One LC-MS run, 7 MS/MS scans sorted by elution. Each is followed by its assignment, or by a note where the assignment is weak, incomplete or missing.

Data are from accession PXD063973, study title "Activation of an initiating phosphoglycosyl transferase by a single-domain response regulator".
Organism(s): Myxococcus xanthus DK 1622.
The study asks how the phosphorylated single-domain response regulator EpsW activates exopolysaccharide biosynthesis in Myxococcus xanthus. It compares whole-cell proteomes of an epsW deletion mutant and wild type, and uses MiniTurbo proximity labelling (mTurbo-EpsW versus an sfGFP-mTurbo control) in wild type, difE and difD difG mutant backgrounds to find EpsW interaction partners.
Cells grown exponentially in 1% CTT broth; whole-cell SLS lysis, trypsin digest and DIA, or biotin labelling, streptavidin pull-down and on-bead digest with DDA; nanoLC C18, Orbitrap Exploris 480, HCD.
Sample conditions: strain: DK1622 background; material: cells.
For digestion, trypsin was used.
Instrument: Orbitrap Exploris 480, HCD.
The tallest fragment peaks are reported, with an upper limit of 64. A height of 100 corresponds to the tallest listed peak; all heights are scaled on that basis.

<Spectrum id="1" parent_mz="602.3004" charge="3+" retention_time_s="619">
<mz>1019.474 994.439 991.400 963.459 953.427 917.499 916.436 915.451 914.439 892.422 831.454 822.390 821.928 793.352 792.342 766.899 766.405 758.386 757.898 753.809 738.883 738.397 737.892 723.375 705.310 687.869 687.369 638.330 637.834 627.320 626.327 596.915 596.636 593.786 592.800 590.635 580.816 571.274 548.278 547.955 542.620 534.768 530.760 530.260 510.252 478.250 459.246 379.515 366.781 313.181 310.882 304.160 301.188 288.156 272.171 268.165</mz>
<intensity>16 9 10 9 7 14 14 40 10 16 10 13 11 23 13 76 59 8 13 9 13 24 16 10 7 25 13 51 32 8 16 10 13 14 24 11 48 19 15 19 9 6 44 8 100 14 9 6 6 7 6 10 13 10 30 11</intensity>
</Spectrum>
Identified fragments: 272.171 -> y2 | 626.327 -> y6 | 723.375 -> y7 | 917.499 -> y9 | 459.246 -> y9(2+) | 580.816 -> y11(2+) | 638.330 -> y12(2+) | 687.869 -> y13(2+) | 738.397 -> y14(2+) | 766.899 -> y15(2+) | 530.260 -> b6 | 757.898 -> y15-H2O(2+) | 758.386 -> y15-NH3(2+) | 821.928 -> y16-H2O(2+) | 596.636 -> p-NH3(3+)
Likeliest peptide: GSQGTVN(+0.98)SRPPPPGAEPR - confident
Modified residues: deamidation on N7
Theoretical neutral mass: 1803.8864 Da
Intensity explained: 34%
Cleavages seen: 9 of 17
Observed mass: 1803.879 Da

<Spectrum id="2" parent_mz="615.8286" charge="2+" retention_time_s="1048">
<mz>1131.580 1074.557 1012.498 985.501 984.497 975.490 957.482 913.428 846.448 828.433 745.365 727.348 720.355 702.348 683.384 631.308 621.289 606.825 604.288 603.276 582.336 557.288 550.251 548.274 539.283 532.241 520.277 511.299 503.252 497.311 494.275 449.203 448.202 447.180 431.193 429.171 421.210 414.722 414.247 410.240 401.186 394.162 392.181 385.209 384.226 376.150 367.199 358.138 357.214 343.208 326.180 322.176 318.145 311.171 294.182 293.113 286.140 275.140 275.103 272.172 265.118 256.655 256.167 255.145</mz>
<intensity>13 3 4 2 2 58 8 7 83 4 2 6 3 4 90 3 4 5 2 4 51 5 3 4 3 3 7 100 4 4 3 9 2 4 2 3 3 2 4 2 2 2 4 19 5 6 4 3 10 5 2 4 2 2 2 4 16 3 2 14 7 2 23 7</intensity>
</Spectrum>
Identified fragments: 272.172 -> y2 | 343.208 -> y3 | 414.247 -> y4 | 511.299 -> y5 | 582.336 -> y6 | 683.384 -> y7 | 846.448 -> y8 | 975.490 -> y9 | 1074.557 -> y10 | 1131.580 -> y11 | 256.167 -> b3 | 385.209 -> b4 | 548.274 -> b5 | 720.355 -> b7 | 255.145 -> y2-NH3 | 326.180 -> y3-NH3 | 494.275 -> y5-NH3 | 828.433 -> y8-H2O | 414.722 -> y8-H2O(2+) | 957.482 -> y9-H2O | 557.288 -> y11-H2O(2+) | 367.199 -> b4-H2O | 631.308 -> b6-H2O | 702.348 -> b7-H2O | 357.214 -> a4 | 520.277 -> a5 | 606.825 -> p-H2O(2+) | 265.118 -> int YT | 275.103 -> int EY-H2O | 286.140 -> int GVE | 293.113 -> int EY | 311.171 -> int APAA | 376.150 -> int EYT-H2O | 392.181 -> int VEY | 394.162 -> int EYT | 449.203 -> int GVEY
Likeliest peptide: VGVEYTAPAAPR - confident
Modified residues: none
Theoretical neutral mass: 1229.6404 Da
Intensity explained: 87%
Cleavages seen: 10 of 11
Observed mass: 1229.643 Da

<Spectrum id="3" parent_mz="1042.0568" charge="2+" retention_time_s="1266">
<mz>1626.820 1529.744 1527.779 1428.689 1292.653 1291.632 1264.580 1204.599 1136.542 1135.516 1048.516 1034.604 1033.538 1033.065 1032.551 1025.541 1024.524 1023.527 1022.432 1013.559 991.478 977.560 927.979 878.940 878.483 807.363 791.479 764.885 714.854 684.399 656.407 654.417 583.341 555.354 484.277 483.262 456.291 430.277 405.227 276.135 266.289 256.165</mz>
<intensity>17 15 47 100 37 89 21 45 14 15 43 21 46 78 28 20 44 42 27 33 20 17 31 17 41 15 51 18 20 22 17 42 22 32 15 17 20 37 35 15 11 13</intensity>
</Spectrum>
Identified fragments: 405.227 -> y3 | 807.363 -> y7 | 991.478 -> y9 | 1048.516 -> y10 | 1204.599 -> y12 | 1291.632 -> y13 | 1428.689 -> y14 | 714.854 -> y14(2+) | 1527.779 -> y15 | 1626.820 -> y16 | 927.979 -> y18(2+) | 555.354 -> b5 | 654.417 -> b6 | 791.479 -> b7 | 1034.604 -> b10 | 1032.551 -> p-H2O(2+)
Likeliest peptide: VKVEVVHSGVGAITEGDVMR isolated at M+1 - confident
Modified residues: none
Theoretical neutral mass: 2081.0939 Da
Intensity explained: 49%
Cleavages seen: 10 of 19
Observed mass: 2082.099 Da (M+1 peak)

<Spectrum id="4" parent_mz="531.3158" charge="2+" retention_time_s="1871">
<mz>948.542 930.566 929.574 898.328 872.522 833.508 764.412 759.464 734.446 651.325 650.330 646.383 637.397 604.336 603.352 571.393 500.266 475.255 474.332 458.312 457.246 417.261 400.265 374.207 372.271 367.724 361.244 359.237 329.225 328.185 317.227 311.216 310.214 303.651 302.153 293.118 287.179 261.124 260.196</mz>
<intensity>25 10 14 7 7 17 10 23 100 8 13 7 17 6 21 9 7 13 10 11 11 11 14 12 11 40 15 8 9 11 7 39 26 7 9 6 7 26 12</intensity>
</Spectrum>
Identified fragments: 260.196 -> y2 | 361.244 -> y3 | 474.332 -> y4 | 637.397 -> y5 | 734.446 -> y6 | 367.724 -> y6(2+) | 833.508 -> y7 | 417.261 -> y7(2+) | 948.542 -> y8 | 328.185 -> b3 | 457.246 -> b8-NH3(2+) | 261.124 -> int PY | 374.207 -> int PYI | 475.255 -> int PYIT | 603.352 -> int PYITK
Likeliest peptide: IDVPYITKL - confident
Modified residues: none
Theoretical neutral mass: 1060.6168 Da
Intensity explained: 55%
Cleavages seen: 7 of 8
Observed mass: 1060.617 Da

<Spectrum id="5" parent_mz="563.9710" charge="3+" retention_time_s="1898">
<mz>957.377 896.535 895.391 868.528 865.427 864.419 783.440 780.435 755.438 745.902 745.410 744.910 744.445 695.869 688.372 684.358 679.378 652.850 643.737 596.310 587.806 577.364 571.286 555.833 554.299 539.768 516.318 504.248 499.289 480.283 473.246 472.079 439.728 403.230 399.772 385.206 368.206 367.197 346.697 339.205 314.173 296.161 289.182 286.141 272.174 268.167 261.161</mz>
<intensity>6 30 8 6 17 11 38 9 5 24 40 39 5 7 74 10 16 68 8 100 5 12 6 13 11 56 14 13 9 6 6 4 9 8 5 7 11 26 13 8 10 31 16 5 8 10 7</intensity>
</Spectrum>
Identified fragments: 577.364 -> y4 | 289.182 -> y4(2+) | 346.697 -> y5(2+) | 439.728 -> y7(2+) | 504.248 -> y8(2+) | 539.768 -> y9(2+) | 596.310 -> y10(2+) | 652.850 -> y11(2+) | 688.372 -> y12(2+) | 744.910 -> y13(2+) | 780.435 -> y14(2+) | 314.173 -> b3 | 385.206 -> b4 | 587.806 -> y10-NH3(2+) | 296.161 -> b3-H2O | 367.197 -> b4-H2O | 480.283 -> b5-H2O | 745.410 -> y13(2+) iso1
Likeliest peptide: EALALLAEADDFRVR isolated at M+1 - confident
Modified residues: none
Theoretical neutral mass: 1687.8893 Da
Intensity explained: 63%
Cleavages seen: 10 of 14
Observed mass: 1688.891 Da (M+1 peak)

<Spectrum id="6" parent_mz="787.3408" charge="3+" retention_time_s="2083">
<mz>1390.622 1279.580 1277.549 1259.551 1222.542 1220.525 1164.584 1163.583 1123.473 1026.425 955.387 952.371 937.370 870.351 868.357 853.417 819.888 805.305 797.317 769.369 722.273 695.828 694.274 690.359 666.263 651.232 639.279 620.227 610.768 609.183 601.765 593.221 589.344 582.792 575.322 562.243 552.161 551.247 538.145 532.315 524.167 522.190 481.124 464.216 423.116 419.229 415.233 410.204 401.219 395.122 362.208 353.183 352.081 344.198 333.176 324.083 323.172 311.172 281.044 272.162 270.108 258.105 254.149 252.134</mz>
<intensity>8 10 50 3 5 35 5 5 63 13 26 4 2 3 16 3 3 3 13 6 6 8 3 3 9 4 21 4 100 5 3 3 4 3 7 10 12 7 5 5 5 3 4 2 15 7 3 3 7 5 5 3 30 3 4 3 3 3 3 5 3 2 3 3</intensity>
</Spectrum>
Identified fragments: 333.176 -> y3 | 464.216 -> y4 | 551.247 -> y5 | 797.317 -> y7 | 868.357 -> y8 | 955.387 -> y9 | 1026.425 -> y10 | 1123.473 -> y11 | 562.243 -> y11(2+) | 1220.525 -> y12 | 610.768 -> y12(2+) | 1277.549 -> y13 | 639.279 -> y13(2+) | 1390.622 -> y14 | 695.828 -> y14(2+) | 819.888 -> y16(2+) | 352.081 -> b3 | 423.116 -> b4 | 552.161 -> b5 | 609.183 -> b6 | 722.273 -> b7 | 937.370 -> y9-H2O | 601.765 -> y12-H2O(2+) | 1259.551 -> y13-H2O | 805.305 -> b8-H2O | 952.371 -> b9-H2O | 324.083 -> a3 | 395.122 -> a4 | 524.167 -> a5 | 694.274 -> a7 | 252.134 -> int GPP | 254.149 -> int GLT-H2O | 272.162 -> int GLT | 281.044 -> int C(+47.98)E | 323.172 -> int GPPA | 344.198 -> int LTF-H2O | 353.183 -> int PPAS | 362.208 -> int LTF | 415.233 -> int FIGP | 419.229 -> int GLTF | 481.124 -> int C(+47.98)EAE
Likeliest peptide: AC(+47.98)EAEGLTFIGPPASAMDSMGEK - probable
Modified residues: trioxidation on C2
Theoretical neutral mass: 2359.0018 Da
Intensity explained: 83%
Cleavages seen: 16 of 22
Observed mass: 2359.001 Da

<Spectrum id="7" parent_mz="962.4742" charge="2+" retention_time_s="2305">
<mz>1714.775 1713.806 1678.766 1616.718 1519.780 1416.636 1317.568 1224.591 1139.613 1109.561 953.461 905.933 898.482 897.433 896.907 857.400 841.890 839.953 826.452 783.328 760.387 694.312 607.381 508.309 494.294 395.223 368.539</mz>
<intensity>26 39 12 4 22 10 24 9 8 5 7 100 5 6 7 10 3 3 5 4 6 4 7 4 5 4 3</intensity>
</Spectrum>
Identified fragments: 694.312 -> y6 | 1317.568 -> y11 | 1416.636 -> y12 | 1713.806 -> y15 | 857.400 -> y15(2+) | 905.933 -> y16(2+) | 508.309 -> b5 | 607.381 -> b6 | 1678.766 -> b15 | 953.461 -> p-H2O(2+)
Likeliest peptide: IPPTVVPFLEDMSDDVK plus a sodium ion in place of a proton (+21.982 Da), site not determined - possible
Observed mass: 1922.934 Da